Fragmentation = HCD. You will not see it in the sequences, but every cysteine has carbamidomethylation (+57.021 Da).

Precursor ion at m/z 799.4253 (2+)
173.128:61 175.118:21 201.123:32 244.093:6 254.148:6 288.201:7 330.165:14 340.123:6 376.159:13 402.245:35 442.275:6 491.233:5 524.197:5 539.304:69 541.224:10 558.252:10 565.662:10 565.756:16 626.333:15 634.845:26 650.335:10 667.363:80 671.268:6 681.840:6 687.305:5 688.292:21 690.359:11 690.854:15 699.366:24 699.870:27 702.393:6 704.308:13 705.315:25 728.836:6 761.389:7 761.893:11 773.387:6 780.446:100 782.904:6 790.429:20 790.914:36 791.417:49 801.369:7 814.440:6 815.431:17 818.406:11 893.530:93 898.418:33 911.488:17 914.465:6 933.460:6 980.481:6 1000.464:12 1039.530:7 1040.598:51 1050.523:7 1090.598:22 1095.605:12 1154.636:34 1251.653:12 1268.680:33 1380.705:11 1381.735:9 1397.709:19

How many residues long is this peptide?
A total of 13 residues.

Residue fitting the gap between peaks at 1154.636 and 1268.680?
The residue mass of asparagine (N) is 114.043, which matches the gap of 114.044.

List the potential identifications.
SLENNFLLQHNIR - 0.99

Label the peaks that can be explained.
780.45 is y6, 893.53 is y7, 667.36 is y5, 539.30 is y4, 173.13 is a2, 1040.60 is y8, 791.42 is p-NH3++ 13C, 790.91 is p-NH3++, 402.25 is y3, 1154.64 is y9, 1268.68 is y10, 201.12 is b2, 699.87 is y11++ 13C, 634.85 is y10++, 705.32 is b6, 699.37 is y11++, 688.29 is b6-NH3, 175.12 is y1, 690.85 is y11-NH3++, 626.33 is y10-NH3++, 330.17 is b3, 376.16 is internal-NNF, 1251.65 is y10-NH3, 1380.71 is y11-NH3, 818.41 is b7, 690.36 is y11-H2O++, 650.34 is y5-NH3, 558.25 is b5, 541.22 is b5-NH3, 288.20 is y2, 801.37 is b7-NH3, 244.09 is internal-EN, 914.47 is b8-NH3, 687.31 is b6-H2O

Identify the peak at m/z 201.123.
The m/z 201.123 peak is b2, meaning the first 2 residues (SL), charge 1+.

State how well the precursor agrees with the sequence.
Theoretical m/z = 799.4259, thus error = -0.7 ppm.

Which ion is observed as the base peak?
The annotation at m/z 780.446 is y6, which stands for the last 6 residues (LQHNIR), charge 1+.

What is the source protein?
Signal transducer and activator of transcription 1-alpha/beta (STAT1, P42224), residues 72 to 84.